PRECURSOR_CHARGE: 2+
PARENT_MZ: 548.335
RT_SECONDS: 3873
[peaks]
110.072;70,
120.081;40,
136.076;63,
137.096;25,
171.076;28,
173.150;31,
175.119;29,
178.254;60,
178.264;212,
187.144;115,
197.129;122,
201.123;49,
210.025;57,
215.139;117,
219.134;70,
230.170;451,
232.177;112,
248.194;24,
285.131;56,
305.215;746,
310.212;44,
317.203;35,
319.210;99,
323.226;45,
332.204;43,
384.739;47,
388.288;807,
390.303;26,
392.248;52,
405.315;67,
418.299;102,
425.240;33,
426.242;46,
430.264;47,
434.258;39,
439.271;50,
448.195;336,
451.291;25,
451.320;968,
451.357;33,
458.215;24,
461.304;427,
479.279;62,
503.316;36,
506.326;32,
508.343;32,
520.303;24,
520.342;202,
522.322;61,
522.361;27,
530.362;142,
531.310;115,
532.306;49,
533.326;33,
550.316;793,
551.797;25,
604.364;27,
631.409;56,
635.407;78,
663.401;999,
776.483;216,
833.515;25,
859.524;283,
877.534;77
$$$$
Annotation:
219.134: y2 +LS
392.248: b1 +(+304.21)-S
479.279: b2 +S
550.316: b3 +A
663.401: b4 +I
776.483: b5 +L
877.534: b6 +T
201.123: y2-H2O
532.306: b3-H2O
859.524: b6-H2O
522.322: a3
635.407: a4
305.215: whole tag
Sequence: (+304.21)-SSAILTLS [0.99]
PTMs: a TMTpro tag on the N-terminus | Elemental formula: C42[13C]7H87N9[15N]2O16 | Cleavages seen: 6 of 7 | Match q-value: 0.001

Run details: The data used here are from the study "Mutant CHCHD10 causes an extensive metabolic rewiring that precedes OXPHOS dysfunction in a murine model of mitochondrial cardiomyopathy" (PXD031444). Sampled organism(s): Mus musculus. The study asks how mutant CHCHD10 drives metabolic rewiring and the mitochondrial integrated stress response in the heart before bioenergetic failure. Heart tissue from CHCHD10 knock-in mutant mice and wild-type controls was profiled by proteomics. Sample conditions: material: heart. The proteins were cleaved with trypsin. Mass spectrometer Orbitrap Fusion Lumos, fragmentation HCD.